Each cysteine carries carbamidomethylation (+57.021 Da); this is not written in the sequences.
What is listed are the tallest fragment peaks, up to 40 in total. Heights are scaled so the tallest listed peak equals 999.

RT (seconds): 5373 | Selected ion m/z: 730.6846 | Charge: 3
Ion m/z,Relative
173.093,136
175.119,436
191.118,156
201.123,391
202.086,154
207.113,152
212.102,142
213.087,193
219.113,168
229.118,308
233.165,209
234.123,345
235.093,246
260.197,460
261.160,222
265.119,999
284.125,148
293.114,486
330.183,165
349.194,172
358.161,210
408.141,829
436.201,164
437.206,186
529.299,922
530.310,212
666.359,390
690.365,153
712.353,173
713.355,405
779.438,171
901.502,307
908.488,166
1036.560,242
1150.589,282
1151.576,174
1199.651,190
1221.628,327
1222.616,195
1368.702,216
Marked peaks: 260.197 = y2; 529.299 = y5; 666.359 = y6; 779.438 = y7; 908.488 = y8; 1150.589 = y10; 1221.628 = y11; 1368.702 = y12; 293.114 = b2; 408.141 = b3; 265.119 = a2; 173.093 = internal TA; 191.118 = internal AF-28; 201.123 = internal DL-28; 219.113 = internal AF; 229.118 = internal DL; 358.161 = internal EDL
Possible peptides:
- YEDLETAFANQEIHPGDLK (near certain, 99%)
Modified residues: none
Precursor mass error: +2.0 ppm
Share of listed intensity explained: 57%
Bond coverage: 10 of 18
Order taken from the database: Y1-E2, L4-A7, N10-Q11, P15-D17, L18-K19

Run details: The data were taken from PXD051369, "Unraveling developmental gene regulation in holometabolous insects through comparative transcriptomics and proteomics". Origin (species): Bombyx mori. The sample: material: whole animal; time: egg, freshly laid (white); stage: egg. Enzyme: trypsin. Recorded with HCD fragmentation (instrument: Orbitrap Exploris 480).